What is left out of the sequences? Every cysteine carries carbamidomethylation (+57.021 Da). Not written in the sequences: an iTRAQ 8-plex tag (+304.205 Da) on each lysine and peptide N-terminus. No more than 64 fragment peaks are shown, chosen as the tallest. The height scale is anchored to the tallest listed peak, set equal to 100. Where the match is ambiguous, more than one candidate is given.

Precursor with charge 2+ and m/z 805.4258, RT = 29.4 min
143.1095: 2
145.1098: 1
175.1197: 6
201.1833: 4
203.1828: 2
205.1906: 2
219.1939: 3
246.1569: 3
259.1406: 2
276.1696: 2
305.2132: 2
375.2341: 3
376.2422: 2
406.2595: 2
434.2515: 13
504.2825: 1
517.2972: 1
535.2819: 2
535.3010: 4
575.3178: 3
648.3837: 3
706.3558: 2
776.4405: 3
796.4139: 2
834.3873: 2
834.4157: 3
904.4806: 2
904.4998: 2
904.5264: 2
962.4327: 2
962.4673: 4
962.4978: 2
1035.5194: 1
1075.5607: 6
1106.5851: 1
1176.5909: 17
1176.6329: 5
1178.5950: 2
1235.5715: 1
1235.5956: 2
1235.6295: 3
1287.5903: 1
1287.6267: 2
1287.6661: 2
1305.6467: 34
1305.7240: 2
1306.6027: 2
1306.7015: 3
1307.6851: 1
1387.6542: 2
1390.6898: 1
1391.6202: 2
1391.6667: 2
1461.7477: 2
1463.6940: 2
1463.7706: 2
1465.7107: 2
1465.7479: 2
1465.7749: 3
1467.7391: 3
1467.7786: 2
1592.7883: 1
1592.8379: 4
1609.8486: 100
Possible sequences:
- ETLQQMAEVTR - 99%
Molecular formula: C60[13C]7H116N19[15N]O23S
Calculated mass: 1608.8448 Da
Mass error: -4.8 ppm
Bonds covered: 10 of 10
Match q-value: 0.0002
Order not fixed by the main ion series: none
Matched peaks:
143.1095: 2 "?"
145.1098: 1 "?"
175.1197: 6 "y1"
201.1833: 4 "?"
203.1828: 2 "?"
205.1906: 2 "?"
219.1939: 3 "?"
246.1569: 3 "?"
259.1406: 2 "y2-NH3"
276.1696: 2 "y2"
305.2132: 2 "cleaved tag"
375.2341: 3 "y3"
376.2422: 2 "?"
406.2595: 2 "a1"
434.2515: 13 "b1"
504.2825: 1 "y4"
517.2972: 1 "b2-H2O"
535.2819: 2 "?"
535.3010: 4 "b2"
575.3178: 3 "y5"
648.3837: 3 "b3"
706.3558: 2 "y6"
776.4405: 3 "b4"
796.4139: 2 "prec-H2O++"
834.3873: 2 "?"
834.4157: 3 "y7"
904.4806: 2 "?"
904.4998: 2 "b5"
904.5264: 2 "?"
962.4327: 2 "?"
962.4673: 4 "y8"
962.4978: 2 "?"
1035.5194: 1 "?"
1075.5607: 6 "y9"
1106.5851: 1 "b7"
1176.5909: 17 "y10"
1176.6329: 5 "?"
1178.5950: 2 "?"
1235.5715: 1 "?"
1235.5956: 2 "?"
1235.6295: 3 "b8"
1287.5903: 1 "?"
1287.6267: 2 "?"
1287.6661: 2 "?"
1305.6467: 34 "?"
1305.7240: 2 "?"
1306.6027: 2 "?"
1306.7015: 3 "?"
1307.6851: 1 "?"
1387.6542: 2 "?"
1390.6898: 1 "?"
1391.6202: 2 "?"
1391.6667: 2 "?"
1461.7477: 2 "?"
1463.6940: 2 "?"
1463.7706: 2 "?"
1465.7107: 2 "?"
1465.7479: 2 "?"
1465.7749: 3 "?"
1467.7391: 3 "?"
1467.7786: 2 "?"
1592.7883: 1 "?"
1592.8379: 4 "?"
1609.8486: 100 "prec"

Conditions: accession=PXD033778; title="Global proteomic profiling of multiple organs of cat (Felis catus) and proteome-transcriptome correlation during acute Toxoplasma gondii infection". The biological material was derived from Felis catus. Conditions of this sample: time: 7 days post-infection. Proteins were digested with trypsin. The spectra were recorded on TripleTOF 5600.